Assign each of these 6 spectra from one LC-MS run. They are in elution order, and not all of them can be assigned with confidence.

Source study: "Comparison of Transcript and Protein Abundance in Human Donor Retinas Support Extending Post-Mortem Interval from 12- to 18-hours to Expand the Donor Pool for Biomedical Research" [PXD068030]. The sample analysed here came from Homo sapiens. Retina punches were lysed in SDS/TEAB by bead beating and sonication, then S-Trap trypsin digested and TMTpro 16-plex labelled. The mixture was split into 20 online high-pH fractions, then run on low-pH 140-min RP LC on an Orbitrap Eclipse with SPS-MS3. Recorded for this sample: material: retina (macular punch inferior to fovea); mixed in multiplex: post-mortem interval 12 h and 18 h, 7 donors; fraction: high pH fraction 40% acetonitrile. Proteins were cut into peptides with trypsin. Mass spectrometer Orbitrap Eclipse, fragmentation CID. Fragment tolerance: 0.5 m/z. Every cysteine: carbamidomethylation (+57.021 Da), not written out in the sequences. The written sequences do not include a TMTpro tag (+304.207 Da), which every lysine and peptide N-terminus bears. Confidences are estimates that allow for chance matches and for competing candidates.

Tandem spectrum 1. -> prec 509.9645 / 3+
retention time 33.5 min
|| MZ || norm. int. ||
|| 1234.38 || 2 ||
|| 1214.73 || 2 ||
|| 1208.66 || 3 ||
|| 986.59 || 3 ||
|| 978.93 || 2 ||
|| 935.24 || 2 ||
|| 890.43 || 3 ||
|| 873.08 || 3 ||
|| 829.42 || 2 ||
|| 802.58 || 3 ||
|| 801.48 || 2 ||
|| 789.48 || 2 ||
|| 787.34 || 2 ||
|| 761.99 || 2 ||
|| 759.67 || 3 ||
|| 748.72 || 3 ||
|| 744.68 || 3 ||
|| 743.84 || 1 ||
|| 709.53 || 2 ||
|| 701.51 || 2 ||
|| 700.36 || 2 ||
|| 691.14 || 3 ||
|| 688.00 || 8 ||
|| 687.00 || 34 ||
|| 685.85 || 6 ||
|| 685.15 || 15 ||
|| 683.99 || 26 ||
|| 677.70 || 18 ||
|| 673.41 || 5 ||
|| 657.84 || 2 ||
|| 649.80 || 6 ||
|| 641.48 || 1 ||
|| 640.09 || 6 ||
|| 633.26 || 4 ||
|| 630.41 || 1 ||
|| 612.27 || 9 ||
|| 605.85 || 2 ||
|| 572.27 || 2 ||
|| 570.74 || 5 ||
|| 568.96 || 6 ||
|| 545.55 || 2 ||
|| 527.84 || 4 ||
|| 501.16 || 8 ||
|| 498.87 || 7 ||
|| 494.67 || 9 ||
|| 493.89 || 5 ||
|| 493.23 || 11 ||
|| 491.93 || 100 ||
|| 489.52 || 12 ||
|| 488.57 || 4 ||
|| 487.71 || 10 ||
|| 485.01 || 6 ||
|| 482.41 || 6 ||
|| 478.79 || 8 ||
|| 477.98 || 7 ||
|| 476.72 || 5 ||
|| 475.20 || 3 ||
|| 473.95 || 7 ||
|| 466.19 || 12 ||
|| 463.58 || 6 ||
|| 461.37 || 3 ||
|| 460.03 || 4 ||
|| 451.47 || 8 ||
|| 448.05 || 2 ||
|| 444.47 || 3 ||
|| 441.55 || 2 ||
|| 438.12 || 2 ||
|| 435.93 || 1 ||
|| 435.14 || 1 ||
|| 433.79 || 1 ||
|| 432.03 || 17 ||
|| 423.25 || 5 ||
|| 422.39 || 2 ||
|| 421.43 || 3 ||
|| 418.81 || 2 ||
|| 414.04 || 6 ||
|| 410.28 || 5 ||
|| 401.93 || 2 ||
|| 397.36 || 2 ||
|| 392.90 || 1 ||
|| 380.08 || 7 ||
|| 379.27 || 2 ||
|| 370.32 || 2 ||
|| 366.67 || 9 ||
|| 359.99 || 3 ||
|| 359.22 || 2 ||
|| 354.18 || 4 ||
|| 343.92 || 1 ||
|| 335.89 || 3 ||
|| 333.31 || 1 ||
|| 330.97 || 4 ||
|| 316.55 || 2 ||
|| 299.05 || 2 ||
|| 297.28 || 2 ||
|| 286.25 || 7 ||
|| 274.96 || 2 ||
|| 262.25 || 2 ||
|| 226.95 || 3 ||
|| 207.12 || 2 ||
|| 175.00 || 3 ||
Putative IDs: none found

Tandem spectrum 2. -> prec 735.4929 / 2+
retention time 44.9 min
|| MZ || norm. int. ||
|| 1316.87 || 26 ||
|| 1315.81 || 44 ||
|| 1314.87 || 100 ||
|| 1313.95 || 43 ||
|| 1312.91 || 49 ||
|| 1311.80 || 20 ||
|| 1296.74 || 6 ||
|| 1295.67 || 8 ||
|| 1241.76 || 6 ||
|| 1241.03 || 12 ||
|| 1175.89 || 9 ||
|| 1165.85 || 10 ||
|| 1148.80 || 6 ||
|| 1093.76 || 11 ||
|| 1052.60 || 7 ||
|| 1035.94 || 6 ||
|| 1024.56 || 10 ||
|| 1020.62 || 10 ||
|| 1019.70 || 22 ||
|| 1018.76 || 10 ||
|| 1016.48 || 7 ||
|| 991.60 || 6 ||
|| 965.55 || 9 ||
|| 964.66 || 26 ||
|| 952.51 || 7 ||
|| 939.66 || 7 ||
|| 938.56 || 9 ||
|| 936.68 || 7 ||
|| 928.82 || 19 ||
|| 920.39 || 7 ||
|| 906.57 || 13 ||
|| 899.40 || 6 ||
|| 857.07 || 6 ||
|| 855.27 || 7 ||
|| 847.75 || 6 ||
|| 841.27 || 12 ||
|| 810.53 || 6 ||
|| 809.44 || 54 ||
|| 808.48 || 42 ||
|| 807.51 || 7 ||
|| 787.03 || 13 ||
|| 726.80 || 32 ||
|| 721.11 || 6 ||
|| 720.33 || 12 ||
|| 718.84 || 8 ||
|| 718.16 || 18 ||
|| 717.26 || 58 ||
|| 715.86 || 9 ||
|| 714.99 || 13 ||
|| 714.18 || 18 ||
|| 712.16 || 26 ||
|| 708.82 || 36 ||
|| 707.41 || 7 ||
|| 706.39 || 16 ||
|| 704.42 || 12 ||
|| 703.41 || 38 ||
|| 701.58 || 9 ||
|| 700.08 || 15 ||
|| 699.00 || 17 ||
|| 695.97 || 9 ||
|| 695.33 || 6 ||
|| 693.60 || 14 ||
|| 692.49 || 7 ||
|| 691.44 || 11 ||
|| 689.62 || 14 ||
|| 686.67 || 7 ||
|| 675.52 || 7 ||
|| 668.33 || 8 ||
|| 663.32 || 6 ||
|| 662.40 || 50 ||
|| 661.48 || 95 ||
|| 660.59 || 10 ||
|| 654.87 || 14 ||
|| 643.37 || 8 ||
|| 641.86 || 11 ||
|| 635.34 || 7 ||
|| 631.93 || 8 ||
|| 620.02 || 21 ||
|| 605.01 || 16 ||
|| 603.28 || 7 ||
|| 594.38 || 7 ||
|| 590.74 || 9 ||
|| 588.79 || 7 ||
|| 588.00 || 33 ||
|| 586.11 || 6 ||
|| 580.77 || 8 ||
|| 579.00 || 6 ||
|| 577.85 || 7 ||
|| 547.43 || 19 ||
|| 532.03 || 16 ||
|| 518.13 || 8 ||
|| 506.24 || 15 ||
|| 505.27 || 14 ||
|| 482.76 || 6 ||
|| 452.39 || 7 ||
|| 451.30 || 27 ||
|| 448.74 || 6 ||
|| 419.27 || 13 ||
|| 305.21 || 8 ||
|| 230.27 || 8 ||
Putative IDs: unassigned

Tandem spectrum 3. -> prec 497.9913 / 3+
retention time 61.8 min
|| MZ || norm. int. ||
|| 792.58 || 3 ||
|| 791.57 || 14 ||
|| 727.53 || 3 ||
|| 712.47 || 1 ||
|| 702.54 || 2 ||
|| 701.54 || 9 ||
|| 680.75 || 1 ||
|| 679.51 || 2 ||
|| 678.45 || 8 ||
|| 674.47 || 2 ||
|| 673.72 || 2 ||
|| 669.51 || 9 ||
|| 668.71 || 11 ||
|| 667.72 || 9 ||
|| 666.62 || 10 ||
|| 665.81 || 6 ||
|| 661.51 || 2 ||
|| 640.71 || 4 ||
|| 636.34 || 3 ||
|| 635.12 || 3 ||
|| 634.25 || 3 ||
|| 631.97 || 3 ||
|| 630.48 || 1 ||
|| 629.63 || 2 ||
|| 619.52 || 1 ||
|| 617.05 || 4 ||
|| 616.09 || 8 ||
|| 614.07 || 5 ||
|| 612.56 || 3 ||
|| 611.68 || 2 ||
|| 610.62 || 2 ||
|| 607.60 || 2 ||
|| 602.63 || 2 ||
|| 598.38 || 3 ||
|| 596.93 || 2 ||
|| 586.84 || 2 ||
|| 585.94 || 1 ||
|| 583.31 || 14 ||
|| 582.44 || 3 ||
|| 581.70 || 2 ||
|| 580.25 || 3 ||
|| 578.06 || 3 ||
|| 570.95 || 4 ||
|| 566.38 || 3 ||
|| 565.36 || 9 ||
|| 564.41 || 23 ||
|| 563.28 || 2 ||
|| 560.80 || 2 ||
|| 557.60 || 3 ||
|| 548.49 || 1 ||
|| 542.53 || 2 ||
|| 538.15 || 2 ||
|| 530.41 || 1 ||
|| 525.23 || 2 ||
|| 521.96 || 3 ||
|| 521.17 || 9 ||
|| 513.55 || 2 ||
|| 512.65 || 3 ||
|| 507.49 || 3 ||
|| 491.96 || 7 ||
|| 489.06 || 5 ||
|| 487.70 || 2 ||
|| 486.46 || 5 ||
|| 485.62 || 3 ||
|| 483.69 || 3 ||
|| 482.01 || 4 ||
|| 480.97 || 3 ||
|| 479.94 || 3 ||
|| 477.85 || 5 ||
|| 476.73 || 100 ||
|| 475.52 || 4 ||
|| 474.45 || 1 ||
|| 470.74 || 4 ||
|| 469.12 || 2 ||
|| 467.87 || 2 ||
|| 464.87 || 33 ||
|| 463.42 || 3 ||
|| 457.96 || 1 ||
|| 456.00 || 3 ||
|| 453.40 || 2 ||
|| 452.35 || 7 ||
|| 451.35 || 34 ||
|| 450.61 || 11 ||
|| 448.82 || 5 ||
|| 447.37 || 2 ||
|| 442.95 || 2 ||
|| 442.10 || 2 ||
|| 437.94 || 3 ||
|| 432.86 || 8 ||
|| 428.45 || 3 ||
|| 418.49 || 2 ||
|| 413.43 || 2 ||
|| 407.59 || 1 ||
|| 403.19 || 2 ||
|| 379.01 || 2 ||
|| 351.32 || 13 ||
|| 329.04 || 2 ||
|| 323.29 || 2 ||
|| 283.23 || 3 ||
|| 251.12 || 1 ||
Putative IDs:
  LM[Oxidation]LLHIK (prob. 80%)
Interpreted peaks: y3++ 351.32 | y1 451.35 | y1 M+1 452.35 | b6++ 521.17 | y2 564.41 | b3 678.45 | b3 M+1 679.51 | y3 701.54 | y3 M+1 702.54 | b4 791.57 | b4 M+1 792.58

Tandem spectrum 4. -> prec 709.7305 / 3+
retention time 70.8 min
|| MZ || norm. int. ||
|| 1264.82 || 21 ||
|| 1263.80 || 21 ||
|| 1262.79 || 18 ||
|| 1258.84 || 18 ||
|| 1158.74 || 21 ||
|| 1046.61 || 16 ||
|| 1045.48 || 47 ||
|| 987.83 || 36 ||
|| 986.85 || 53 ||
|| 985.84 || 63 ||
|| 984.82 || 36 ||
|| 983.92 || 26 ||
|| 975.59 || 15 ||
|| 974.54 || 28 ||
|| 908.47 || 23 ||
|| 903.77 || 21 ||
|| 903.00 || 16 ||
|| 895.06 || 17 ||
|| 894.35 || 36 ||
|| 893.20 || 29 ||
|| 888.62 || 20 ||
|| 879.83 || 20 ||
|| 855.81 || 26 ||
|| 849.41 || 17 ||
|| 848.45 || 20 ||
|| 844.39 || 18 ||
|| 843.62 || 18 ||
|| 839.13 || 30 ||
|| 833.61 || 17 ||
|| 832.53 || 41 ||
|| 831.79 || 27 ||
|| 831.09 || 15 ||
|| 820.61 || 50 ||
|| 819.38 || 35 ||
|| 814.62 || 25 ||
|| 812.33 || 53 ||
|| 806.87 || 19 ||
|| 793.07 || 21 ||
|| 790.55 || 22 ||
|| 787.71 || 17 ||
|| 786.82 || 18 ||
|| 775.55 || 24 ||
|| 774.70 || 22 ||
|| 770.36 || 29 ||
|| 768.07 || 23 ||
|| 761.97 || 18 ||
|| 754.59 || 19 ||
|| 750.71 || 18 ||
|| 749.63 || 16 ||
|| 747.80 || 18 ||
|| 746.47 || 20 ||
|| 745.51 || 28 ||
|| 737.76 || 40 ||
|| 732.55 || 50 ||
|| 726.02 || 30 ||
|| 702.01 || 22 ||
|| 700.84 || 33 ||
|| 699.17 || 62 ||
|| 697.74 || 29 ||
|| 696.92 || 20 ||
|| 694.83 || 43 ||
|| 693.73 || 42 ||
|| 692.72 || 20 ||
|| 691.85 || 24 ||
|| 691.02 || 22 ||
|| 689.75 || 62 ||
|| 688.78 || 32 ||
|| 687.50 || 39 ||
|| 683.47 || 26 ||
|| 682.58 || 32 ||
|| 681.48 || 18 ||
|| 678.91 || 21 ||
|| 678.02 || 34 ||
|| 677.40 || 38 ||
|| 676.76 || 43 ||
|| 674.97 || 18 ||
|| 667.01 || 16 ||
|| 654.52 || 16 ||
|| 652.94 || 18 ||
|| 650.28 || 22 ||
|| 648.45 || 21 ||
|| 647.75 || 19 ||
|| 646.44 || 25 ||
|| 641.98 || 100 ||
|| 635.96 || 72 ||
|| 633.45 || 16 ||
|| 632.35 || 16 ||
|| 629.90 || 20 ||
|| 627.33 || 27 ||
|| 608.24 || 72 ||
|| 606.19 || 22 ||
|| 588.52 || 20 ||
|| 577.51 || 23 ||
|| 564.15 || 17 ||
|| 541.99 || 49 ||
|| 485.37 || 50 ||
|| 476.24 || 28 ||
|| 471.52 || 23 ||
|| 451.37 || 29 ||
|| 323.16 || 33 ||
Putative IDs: not identified

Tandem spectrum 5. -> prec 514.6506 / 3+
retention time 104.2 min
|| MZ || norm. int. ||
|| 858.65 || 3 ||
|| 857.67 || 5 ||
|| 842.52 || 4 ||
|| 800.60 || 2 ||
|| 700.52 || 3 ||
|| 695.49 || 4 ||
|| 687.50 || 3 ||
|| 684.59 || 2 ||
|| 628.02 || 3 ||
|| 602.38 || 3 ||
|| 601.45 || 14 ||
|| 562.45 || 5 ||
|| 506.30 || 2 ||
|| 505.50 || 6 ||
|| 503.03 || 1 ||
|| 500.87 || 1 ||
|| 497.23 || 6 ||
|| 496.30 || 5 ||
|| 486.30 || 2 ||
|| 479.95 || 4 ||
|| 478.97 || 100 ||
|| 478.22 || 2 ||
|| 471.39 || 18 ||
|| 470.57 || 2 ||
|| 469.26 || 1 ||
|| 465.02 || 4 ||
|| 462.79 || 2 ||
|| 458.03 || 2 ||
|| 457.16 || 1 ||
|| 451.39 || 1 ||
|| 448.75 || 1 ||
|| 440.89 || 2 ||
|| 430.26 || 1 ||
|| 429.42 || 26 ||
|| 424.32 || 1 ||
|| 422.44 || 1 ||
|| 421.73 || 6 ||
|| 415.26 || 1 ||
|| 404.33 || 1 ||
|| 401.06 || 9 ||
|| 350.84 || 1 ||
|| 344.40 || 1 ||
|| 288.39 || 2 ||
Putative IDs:
  YLNFVSIILR (prob. 85%)
Elemental formula: C68[13C]7H121N15[15N]2O17
Theoretical neutral mass: 1540.9302 Da
Precursor mass error: -0.1 ppm
Intensity explained: 21%
Species: Homo sapiens
Residues whose order the peaks leave open: Y1-N3, S6-I8, L9-R10
Interpreted peaks: b5++ 471.39 | b7-H2O++ 562.45 | y5 601.45 | y5 M+1 602.38 | b8++ 628.02 | b3 695.49 | y6 700.52 | b4 842.52

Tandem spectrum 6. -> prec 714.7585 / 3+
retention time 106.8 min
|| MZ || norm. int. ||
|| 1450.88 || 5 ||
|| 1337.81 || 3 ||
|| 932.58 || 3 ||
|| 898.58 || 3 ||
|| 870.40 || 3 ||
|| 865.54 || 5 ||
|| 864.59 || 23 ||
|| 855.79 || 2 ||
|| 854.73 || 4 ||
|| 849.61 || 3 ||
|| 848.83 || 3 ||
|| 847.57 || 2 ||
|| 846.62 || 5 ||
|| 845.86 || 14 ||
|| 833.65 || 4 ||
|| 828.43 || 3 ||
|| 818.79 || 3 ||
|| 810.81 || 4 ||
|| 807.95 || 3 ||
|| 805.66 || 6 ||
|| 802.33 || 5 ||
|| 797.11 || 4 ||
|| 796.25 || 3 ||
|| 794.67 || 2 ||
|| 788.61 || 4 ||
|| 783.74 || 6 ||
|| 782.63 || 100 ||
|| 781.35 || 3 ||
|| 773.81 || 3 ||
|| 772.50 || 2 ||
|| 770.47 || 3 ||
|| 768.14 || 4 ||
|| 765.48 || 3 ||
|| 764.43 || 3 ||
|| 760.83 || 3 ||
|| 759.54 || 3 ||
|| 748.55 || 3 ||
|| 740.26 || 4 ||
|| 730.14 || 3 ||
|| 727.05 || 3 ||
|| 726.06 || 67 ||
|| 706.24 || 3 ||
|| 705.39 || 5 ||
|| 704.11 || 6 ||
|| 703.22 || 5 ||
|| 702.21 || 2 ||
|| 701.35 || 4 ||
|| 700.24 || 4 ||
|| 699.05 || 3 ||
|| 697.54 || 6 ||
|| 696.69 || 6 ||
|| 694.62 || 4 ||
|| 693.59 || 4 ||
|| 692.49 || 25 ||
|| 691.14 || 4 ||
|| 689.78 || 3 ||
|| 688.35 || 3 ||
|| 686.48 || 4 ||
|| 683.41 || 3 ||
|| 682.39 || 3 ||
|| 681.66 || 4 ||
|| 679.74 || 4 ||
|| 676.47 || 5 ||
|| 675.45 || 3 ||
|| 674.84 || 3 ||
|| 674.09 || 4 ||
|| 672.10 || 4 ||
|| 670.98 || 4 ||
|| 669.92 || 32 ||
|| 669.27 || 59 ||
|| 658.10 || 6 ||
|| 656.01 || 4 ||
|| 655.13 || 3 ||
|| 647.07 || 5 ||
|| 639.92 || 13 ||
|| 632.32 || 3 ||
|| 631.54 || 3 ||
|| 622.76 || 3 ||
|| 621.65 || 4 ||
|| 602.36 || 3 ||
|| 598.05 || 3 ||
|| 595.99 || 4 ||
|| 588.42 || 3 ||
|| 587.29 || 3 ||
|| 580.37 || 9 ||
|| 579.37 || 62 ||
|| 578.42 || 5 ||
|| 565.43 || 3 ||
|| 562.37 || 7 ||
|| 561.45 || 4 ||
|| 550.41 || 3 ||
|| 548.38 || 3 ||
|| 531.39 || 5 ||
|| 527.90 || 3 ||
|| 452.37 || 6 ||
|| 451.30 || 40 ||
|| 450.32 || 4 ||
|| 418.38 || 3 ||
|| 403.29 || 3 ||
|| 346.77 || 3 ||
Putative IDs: none found